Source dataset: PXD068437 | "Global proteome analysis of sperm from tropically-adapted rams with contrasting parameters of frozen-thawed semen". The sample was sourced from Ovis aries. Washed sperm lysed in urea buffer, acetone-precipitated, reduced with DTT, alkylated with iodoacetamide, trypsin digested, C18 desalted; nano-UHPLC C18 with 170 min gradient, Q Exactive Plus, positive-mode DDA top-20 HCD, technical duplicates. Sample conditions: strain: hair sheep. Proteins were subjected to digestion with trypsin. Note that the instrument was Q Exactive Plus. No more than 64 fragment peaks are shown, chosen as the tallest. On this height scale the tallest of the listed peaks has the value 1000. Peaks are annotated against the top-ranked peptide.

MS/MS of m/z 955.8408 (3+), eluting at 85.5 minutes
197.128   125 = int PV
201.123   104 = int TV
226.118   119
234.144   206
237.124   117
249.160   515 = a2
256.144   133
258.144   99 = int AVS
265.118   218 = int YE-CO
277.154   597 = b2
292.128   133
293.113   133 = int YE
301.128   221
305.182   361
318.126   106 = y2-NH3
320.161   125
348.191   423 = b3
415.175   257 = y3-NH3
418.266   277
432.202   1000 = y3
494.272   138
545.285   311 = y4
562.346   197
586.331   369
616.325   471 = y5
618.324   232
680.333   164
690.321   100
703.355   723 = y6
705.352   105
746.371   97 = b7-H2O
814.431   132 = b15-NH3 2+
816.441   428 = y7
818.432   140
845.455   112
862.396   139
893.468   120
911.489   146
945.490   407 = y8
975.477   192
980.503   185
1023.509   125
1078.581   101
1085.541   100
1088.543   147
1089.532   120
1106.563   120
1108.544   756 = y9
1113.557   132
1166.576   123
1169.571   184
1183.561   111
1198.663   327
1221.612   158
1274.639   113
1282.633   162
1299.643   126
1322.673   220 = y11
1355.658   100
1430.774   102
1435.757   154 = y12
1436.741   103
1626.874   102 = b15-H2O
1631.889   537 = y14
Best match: YLAVSETVQDKPVITIYELSAIPC(+57.02)R, 0.99
Modified residues: carbamidomethylation on C24
Chemical formula: C129H209N31O40S
Calculated monoisotopic mass: 2864.4994 Da
Backbone bonds with an ion: 12 of 24
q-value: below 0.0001
Neutral mass: 2864.501 Da
Order taken from the database: Y1-L2, V4-K11, P12-V13, T15-I16, P23-R25